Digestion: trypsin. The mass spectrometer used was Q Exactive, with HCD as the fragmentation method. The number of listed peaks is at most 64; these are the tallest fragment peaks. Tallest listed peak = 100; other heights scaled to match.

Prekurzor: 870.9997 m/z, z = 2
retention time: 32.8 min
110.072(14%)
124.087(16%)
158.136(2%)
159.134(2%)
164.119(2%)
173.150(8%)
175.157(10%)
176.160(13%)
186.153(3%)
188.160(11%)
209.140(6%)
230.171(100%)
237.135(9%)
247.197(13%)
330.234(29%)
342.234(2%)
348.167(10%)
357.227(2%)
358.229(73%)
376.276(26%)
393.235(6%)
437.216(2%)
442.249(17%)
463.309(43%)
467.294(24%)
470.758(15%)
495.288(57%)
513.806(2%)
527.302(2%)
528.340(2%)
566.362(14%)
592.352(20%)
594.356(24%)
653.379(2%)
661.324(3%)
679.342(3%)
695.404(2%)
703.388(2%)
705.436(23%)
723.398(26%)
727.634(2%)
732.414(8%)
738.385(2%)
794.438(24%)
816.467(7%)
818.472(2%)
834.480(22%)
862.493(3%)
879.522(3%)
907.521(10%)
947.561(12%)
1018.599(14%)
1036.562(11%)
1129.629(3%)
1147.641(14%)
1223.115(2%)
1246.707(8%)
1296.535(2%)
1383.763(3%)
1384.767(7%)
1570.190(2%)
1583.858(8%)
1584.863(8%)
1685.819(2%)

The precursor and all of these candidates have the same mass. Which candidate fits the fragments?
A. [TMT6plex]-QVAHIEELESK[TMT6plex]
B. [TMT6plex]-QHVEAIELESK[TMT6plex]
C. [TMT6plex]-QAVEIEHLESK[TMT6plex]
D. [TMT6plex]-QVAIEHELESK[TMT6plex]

Best fit: B
A count of matched b and y ions gives 10 for A, 17 for B, 8 for C and 10 for D.

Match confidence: very strong
Fragment ions:
110.072: immonium H
209.140: internal HV-CO
230.171: tag ion
237.135: internal HV
330.234: a1
358.229: b1
376.276: y1
437.216: internal HVEA
463.309: y2
467.294: a2
495.288: b2
566.362: a3
592.352: y3
594.356: b3
695.404: a4
705.436: y4
723.398: b4
794.438: b5
816.467: y5-H2O
834.480: y5
862.493: prec-NH3^2
879.522: a6
907.521: b6
947.561: y6
1018.599: y7
1036.562: b7
1129.629: y8-H2O
1147.641: y8
1246.707: y9
1383.763: y10